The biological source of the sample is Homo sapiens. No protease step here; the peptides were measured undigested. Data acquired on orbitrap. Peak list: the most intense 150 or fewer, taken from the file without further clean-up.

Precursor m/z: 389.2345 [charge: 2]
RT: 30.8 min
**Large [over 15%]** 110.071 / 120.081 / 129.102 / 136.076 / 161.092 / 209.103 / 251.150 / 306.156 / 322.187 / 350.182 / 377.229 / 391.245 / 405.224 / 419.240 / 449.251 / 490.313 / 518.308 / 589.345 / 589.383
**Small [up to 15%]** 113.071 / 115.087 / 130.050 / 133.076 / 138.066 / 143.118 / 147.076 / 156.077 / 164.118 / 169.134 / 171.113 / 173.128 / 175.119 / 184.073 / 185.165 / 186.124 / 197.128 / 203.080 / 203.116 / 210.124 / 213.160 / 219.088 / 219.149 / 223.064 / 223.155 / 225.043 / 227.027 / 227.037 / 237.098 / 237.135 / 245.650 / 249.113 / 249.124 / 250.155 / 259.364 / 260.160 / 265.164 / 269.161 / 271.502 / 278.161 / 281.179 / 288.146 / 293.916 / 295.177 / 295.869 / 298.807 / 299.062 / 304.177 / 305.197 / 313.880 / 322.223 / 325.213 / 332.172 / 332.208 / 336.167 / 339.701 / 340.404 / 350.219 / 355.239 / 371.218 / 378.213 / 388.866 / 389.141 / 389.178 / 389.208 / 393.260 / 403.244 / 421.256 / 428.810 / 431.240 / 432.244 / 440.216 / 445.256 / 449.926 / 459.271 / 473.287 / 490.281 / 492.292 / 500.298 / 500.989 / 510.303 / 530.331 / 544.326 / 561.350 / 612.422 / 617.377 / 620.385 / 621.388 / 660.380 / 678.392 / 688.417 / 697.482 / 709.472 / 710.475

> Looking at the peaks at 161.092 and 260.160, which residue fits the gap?
The interval measures 99.068 and matches valine (V), residue mass 99.068.

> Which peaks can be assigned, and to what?
161.092 y2 +AA, 260.160 y3 +V, 510.303 y5 +HL, 678.392 y7 +PA, 339.701 y7(2+), 197.128 b2 +VP, 405.224 b4 +AH, 203.116 b4(2+), 518.308 b5 +L, 617.377 b6 +V, 688.417 b7 +A, 250.155 b3-H2O, 500.298 b5-H2O, 169.134 a2, 377.229 a4, 490.313 a5, 589.383 a6, 306.156 internal PAH, 322.187 internal AHL, 350.219 internal HLV, 419.240 internal PAHL, 421.256 internal AHLV, 589.345 internal PAHLVA, 110.071 immonium H

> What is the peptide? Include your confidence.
{"VPAHLVAA": 0.99}

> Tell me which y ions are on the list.
y2, y3, y5 and y7.

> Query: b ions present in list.
b2, b4, b5, b6 and b7.

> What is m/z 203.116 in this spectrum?
Identity of m/z 203.116: b4(2+) - the first 4 residues (VPAH), charge 2+.